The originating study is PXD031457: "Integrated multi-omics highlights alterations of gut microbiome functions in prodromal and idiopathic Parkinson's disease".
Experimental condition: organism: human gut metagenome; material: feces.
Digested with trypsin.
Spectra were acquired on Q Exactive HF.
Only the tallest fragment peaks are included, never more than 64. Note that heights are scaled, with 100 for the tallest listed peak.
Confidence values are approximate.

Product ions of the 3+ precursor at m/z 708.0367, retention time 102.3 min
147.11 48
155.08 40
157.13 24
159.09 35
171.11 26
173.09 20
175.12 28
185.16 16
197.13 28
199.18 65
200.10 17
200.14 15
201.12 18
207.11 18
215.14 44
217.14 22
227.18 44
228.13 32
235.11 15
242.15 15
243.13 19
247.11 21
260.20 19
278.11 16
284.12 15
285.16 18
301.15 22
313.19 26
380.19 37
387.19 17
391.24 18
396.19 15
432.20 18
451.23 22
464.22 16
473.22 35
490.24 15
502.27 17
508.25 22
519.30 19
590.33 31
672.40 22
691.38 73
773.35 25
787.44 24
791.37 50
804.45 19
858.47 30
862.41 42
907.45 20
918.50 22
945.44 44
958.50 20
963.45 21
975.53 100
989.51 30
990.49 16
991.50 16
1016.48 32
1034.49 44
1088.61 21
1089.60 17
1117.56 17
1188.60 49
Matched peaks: 147.11: y1, 260.20: y2, 391.24: y3, 519.30: y4, 590.33: y5, 691.38: y6, 804.45: y7, 918.50: y8, 975.53: y9, 1088.61: y10, 243.13: b2, 380.19: b3, 451.23: b4, 508.25: b5, 791.37: b8, 396.19: b8 2+, 862.41: b9, 963.45: b10, 1034.49: b11, 502.27: y4-NH3, 787.44: y7-NH3, 958.50: y9-NH3, 490.24: b5-H2O, 773.35: b8-H2O, 387.19: b8-H2O 2+, 945.44: b10-H2O, 473.22: b10-H2O 2+, 1016.48: b11-H2O, 215.14: a2, 155.08: int GP, 171.11: int IG, 173.09: int AT, 200.10: int AQ, 200.14: int NI-CO, 228.13: int NI, 242.15: int AIG, 284.12: int PGE, 285.16: int IGN, 301.15: int TAQ
Plausible peptides: {"EIHAGPGEATAIGNITAQMLK": 0.99}
Mods: none | Error: -0.3 ppm | Share of listed intensity explained: 64% | Neutral mass: 2121.088 Da